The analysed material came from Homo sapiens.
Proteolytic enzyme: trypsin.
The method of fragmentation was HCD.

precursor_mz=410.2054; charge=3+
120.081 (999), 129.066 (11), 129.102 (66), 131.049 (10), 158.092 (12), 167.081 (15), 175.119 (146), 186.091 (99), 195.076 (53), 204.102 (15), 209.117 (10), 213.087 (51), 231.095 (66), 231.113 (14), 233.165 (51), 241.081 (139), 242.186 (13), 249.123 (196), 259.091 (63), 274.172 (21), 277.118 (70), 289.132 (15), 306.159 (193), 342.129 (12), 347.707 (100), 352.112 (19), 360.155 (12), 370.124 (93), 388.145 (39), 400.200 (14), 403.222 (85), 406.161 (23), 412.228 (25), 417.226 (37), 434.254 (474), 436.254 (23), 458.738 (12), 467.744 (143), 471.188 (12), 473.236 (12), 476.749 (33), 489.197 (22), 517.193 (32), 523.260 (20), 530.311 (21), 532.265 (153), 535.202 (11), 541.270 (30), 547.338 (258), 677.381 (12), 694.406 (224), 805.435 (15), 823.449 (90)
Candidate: FEEEFIKMR 99%
Mods: none | Chemical formula: C56H85N13O16S | Share of listed intensity explained: 84% | Source protein: Sorting nexin-9 (SNX9, Q9Y5X1) | Residues: 319-327 | Stretches of unproven order: none
Peak assignments: 120.081 [imm. F] | 158.092 [y1-NH3] | 175.119 [y1] | 209.117 [y3-NH3 2+] | 241.081 [EE-H2O internal] | 242.186 [IK internal] | 249.123 [a2] | 259.091 [EE internal] | 274.172 [y4 2+] | 277.118 [b2] | 289.132 [y2-NH3] | 306.159 [y2] | 347.707 [y5 2+] | 388.145 [b3-H2O] | 403.222 [y6-H2O 2+] | 406.161 [b3] | 412.228 [y6 2+] | 417.226 [y3-NH3] | 434.254 [y3] | 467.744 [y7-H2O 2+] | 476.749 [y7 2+] | 517.193 [b4-H2O] | 530.311 [y4-NH3] | 532.265 [y8-H2O 2+] | 535.202 [b4] | 541.270 [y8 2+] | 547.338 [y4] | 677.381 [y5-NH3] | 694.406 [y5] | 805.435 [y6-H2O] | 823.449 [y6]